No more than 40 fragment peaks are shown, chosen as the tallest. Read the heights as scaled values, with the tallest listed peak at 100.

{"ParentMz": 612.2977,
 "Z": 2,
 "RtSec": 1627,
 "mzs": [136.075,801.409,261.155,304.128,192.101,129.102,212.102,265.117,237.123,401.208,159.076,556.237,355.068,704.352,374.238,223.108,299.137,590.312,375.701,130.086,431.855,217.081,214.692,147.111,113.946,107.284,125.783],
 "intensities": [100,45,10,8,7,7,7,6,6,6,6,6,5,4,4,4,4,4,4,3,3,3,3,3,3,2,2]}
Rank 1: ASYTPNSEQVK
Assignment confidence: secure
Formula: C52H82N14O20 | Monoisotopic mass: 1222.5830 Da | Mass error: -1.7 ppm | Bond coverage: 6 of 10 | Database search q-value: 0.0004 | Protein match: AlwI restriction endonuclease (HMPREF9195_00331, A0AA87NUA6) | Order not shown by the fragments: A1-S2, Y3-T4, S7-E8, Q9-V10
Ion assignments:
m/z 129.102: y1-H2O
m/z 130.086: y1-NH3
m/z 136.075: imm(Y)
m/z 147.111: y1
m/z 159.076: b2
m/z 212.102: int(PN)
m/z 217.081: int(SE)
m/z 237.123: int(YT-CO)
m/z 265.117: int(YT)
m/z 304.128: b3-H2O
m/z 374.238: y3
m/z 401.208: y7²⁺
m/z 556.237: int(PNSEQ)
m/z 590.312: y5
m/z 704.352: y6
m/z 801.409: y7

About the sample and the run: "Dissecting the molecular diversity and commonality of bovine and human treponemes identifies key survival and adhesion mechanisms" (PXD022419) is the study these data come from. Sample details: material: cell pellet. Digestion: trypsin. Instrument for these spectra: Q Exactive.